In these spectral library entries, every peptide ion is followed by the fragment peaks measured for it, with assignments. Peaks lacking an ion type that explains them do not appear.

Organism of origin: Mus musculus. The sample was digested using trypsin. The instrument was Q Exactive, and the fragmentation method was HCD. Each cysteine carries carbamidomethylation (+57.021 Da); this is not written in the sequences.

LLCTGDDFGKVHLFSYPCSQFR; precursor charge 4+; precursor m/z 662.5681
m/z 120.081 I 0.17 "immonium F"
m/z 133.044 I 0.09 "immonium C(cam)"
m/z 136.076 I 0.13 "immonium Y"
m/z 199.181 I 0.51 "a2"
m/z 227.176 I 0.16 "b2"
m/z 234.092 I 0.07 "internal CT-CO"
m/z 262.086 I 0.09 "internal CT"
m/z 387.206 I 0.07 "b3"
m/z 397.686 I 0.49 "y6++"
m/z 537.281 I 0.24 "y4"
m/z 672.331 I 0.05 "b12++"
m/z 697.310 I 0.29 "y5"
m/z 794.364 I 1.00 "y6"
m/z 957.429 I 0.12 "y7"
m/z 994.482 I 0.07 "y16++"
m/z 1044.463 I 0.23 "y8"
m/z 1080.505 I 0.11 "y18++"
m/z 1131.026 I 0.06 "y19++"
m/z 1131.528 I 0.10 "y19++ iso1"
m/z 1191.529 I 0.20 "y9"
m/z 1304.624 I 0.09 "y10"
Reliability: confident, 99%